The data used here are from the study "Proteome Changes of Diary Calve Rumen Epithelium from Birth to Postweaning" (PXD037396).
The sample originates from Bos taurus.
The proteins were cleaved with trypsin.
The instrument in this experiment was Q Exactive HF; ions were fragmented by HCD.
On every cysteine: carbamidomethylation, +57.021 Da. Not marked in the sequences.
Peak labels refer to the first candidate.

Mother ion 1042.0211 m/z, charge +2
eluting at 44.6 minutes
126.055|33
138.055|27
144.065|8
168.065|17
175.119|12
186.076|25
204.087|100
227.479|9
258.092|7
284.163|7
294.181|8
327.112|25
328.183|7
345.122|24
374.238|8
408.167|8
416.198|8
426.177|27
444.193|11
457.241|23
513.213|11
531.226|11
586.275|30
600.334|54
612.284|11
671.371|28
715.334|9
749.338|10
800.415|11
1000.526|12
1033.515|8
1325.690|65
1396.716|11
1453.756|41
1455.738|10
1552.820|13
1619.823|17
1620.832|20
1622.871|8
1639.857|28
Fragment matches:
| m/z | ion |
|---|---|
| 258.092 | b2 |
| 327.112 | b3-H2O |
| 345.122 | b3 |
| 374.238 | y4 |
| 416.198 | a4 |
| 426.177 | b4-H2O |
| 444.193 | b4 |
| 513.213 | b5-H2O |
| 531.226 | b5 |
| 600.334 | y6 |
| 612.284 | b6-H2O |
| 671.371 | y7 |
| 800.415 | y8 |
| 1000.526 | y10 |
| 1033.515 | parent-NH3^2+ |
| 1325.690 | y13 |
| 1396.716 | y14 |
| 1453.756 | y15 |
| 1552.820 | y16 |
| 1639.857 | y17 |
Plausible peptides:
  CPSVSVGAPDLSLEAPEGGIK | confident, 99%
PTMs: only the fixed ones
Monoisotopic mass: 2082.0303 Da
Error: -1.3 ppm
Share of listed intensity explained: 52%
Backbone bonds with an ion: 12 of 20
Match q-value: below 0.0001
Residues whose order the peaks leave open: C1-P2, P9-L11, S12-L13, P16-E17, G18-K21